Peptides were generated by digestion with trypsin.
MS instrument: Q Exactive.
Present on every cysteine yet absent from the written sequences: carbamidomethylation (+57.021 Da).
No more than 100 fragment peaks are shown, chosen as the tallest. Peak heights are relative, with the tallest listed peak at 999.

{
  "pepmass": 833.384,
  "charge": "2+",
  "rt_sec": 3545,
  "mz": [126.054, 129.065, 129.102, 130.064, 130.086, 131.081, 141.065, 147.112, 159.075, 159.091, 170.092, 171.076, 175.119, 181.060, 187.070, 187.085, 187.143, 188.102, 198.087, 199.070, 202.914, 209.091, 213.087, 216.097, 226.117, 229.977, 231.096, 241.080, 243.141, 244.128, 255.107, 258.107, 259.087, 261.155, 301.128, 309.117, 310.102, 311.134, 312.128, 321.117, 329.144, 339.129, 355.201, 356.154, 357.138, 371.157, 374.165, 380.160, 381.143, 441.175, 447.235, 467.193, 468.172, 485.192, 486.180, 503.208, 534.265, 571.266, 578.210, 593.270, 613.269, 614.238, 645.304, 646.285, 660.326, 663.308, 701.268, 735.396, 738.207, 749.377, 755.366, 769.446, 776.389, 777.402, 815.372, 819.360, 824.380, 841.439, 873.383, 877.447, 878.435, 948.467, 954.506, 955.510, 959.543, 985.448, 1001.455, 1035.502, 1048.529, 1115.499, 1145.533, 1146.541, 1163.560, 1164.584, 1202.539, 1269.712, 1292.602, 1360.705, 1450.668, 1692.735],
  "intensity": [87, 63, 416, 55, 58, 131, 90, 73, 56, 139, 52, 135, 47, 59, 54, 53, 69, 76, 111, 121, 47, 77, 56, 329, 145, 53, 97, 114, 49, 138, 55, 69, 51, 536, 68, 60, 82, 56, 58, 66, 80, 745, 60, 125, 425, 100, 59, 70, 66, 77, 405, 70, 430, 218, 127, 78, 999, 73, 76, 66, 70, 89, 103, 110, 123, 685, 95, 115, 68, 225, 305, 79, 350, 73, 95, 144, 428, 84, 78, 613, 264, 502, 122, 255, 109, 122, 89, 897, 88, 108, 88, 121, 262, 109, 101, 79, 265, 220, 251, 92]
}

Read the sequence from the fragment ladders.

The precursor sits at m/z 833.384 with charge 2+, so the neutral mass is 1664.753 Da.

With water plus a proton (19.018) as the starting point, the y ladder from the C-terminus reads:
y1 147.112: +128.094 = K
y2 261.155: +114.043 = N
y3 447.235: +186.080 = W
y4 534.265: +87.030 = S
y5 663.308: +129.043 = E
y6 776.389: +113.081 = L/I
y7 877.447: +101.058 = T
y8 948.467: +71.020 = A
y9 1035.502: +87.035 = S
y10 1163.560: +128.058 = Q
y11 1292.602: +129.042 = E
y13 1450.668: +158.066 = a gap (could be A + S, or G + T, in either order)
From the last y ion up to MH+: 215.09 = a gap (could be N + T, or Q + S, in either order)

b-ion ladder, read starting at the N-terminus, from a single proton (1.007):
b2 216.097: +215.090 = a gap (could be N + T, or Q + S, in either order)
b4 374.165: +158.068 = a gap (could be A + S, or G + T, in either order)
b5 503.208: +129.043 = E

Reading, N- to C-terminus: (215.090 Da)(158.068 Da)EQSATLESWNK (unresolved stretches are given as masses). Leu and Ile weigh the same, so both are written L.

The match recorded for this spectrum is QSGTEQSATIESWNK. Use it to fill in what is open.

QS weighs 215.091, for the gap of 215.090.
GT weighs 158.069, for the gap of 158.068.
Total: 1664.764 Da calculated, 1664.753 Da from the precursor.

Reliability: probable
Ions assigned:
147.112	y1 +K
261.155	y2 +N
447.235	y3 +W
534.265	y4 +S
663.308	y5 +E
776.389	y6 +I
877.447	y7 +T
948.467	y8 +A
1035.502	y9 +S
1163.560	y10 +Q
1292.602	y11 +E
1450.668	y13 +GT
216.097	b2 +QS
374.165	b4 +GT
503.208	b5 +E
129.102	y1-18
130.086	y1-17
244.128	y2-17
645.304	y5-18
646.285	y5-17
1146.541	y10-17
198.087	b2-18
199.070	b2-17
255.107	b3-18
356.154	b4-18
357.138	b4-17
485.192	b5-18
486.180	b5-17
614.238	b6-17
701.268	b7-17
985.448	b10-18
1115.499	b11-17
188.102	a2
824.380	precursor-18^2
131.081	internal-GT-28
141.065	internal-GT-18
159.075	internal-GT
213.087	internal-TE-18
231.096	internal-TE
258.107	internal-EQ
301.128	internal-WN
159.091	W immonium